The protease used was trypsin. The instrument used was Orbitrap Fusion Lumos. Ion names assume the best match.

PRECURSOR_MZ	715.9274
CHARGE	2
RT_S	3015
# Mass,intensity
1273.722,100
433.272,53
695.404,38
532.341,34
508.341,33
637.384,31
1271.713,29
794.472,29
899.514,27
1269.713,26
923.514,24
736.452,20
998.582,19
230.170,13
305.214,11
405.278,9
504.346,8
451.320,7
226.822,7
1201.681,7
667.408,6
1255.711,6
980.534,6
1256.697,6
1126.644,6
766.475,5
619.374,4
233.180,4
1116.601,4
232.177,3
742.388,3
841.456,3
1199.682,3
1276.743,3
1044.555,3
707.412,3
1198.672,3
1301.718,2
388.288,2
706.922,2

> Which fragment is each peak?
451.320 y1 +K[TMTpro] | 508.341 y2 +G | 637.384 y3 +E | 736.452 y4 +V | 899.514 y5 +Y | 998.582 y6 +V | 433.272 b1 +[TMTpro]-Q | 532.341 b2 +V | 695.404 b3 +Y | 794.472 b4 +V | 923.514 b5 +E | 980.534 b6 +G | 619.374 y3-H2O | 405.278 a1 | 504.346 a2 | 667.408 a3 | 766.475 a4 | 706.922 precursor-H2O 2+ | 707.412 precursor-NH3 2+ | 305.214 intact tag

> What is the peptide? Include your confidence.
[TMTpro]-QVYVEGK[TMTpro]
Estimated confidence: 99%

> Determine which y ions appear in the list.
y1, y2, y3, y4, y5 and y6.

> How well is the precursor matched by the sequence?
By calculation the m/z is 715.9286, which means an error of -1.7 ppm.